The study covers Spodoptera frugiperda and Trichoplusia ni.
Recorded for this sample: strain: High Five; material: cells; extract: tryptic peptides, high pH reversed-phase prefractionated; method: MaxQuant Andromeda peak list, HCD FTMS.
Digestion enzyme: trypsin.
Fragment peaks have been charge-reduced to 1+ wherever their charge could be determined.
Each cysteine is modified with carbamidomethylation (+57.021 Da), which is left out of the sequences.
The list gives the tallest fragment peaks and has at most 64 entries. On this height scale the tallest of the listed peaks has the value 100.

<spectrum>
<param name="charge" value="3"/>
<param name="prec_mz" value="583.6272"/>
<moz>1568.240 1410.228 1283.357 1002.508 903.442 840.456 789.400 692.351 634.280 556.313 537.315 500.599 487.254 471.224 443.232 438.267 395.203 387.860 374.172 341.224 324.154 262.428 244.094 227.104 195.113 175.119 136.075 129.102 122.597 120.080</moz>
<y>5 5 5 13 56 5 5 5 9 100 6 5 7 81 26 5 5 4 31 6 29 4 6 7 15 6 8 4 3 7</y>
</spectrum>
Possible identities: {"NEYQVLVGGPNNW[Trp->Kynurenin]VR": 0.85, "none of these": 0.15}
Formula: C77H117N23O24 | Calculated mass: 1747.8642 Da | Precursor mass error: -2.5 ppm | Bond coverage: 7 of 14 | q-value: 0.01 | Measured neutral mass: 1747.860 Da
Fragment ions:
y1: 175.119
y5: 692.351
y6: 789.400
y6^2+: 395.203
y9: 1002.508
b2: 244.094
b5: 634.280
b8: 903.442
imm. Y: 136.075